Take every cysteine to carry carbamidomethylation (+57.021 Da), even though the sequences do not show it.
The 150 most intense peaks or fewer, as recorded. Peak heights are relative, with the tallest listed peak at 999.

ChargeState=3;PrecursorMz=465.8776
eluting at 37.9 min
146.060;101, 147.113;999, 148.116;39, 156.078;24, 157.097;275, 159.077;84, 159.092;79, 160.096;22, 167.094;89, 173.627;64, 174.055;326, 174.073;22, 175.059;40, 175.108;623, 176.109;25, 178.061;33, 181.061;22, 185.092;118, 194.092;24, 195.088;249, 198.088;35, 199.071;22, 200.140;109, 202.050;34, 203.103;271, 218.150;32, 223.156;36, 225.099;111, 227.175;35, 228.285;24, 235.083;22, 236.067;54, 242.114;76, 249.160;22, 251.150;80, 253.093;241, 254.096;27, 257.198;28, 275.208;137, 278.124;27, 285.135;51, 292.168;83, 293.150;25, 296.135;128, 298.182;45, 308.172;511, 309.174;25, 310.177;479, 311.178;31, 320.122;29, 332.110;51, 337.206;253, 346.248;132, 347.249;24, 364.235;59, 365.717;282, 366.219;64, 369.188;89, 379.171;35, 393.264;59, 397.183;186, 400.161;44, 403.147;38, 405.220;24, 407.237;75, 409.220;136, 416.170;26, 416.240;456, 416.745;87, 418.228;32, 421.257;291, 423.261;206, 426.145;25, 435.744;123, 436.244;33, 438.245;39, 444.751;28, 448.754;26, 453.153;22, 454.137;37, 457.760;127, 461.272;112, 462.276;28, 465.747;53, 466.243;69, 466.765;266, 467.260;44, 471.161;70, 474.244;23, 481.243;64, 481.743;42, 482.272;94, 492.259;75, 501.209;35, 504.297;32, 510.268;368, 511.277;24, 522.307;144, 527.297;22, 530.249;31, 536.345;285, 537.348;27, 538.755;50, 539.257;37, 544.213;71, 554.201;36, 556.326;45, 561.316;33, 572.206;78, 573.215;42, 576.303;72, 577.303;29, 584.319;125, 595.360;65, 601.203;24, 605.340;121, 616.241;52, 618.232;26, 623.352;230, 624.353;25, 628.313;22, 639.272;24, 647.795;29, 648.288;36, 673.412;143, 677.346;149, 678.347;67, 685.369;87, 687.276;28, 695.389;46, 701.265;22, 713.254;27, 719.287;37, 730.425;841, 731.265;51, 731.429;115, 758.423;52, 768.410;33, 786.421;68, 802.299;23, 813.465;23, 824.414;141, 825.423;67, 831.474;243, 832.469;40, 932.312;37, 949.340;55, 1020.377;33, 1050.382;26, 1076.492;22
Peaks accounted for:
* 147.113 = y_1
* 275.208 = y_2
* 346.248 = y_3
* 173.627 = y_3++
* 461.272 = y_4
* 576.303 = y_5
* 677.346 = y_6
* 824.414 = y_7
* 481.243 = y_8++
* 1076.492 = y_9
* 538.755 = y_9++
* 647.795 = y_10++
* 320.122 = b_2
* 572.206 = b_4
* 719.287 = b_5
* 1050.382 = b_8
* 257.198 = y_2-H2O
* 530.249 = y_9-NH3++
* 639.272 = y_10-NH3++
* 554.201 = b_4-H2O
* 701.265 = b_5-H2O
* 544.213 = a_4
* 159.092 = Imm-W
* 148.116 = y_1 13C
* 160.096 = Imm-W 13C
* 347.249 = y_3 13C
* 462.276 = y_4 13C
* 481.743 = y_8++ 13C
* 539.257 = y_9++ 13C
* 577.303 = y_5 13C
* 678.347 = y_6 13C
* 825.423 = y_7 13C
Proposed peptide: TW(+31.99)DHFTDDAKK (0.90)
PTMs: dioxidation on W2; Theoretical neutral mass: 1394.6103 Da; Precursor mass error: +0.5 ppm; Share of listed intensity explained: 19%; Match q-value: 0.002; From protein: Egg-specific protein (693022, Q17219); Location: 160-170; Organism: Bombyx mori; Observed mass: 1394.611 Da

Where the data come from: Organism: Bombyx mori. The sample: material: whole animal; time: egg, freshly laid (white); stage: egg. The protease here was trypsin. Data were collected with HCD fragmentation on Orbitrap Exploris 480.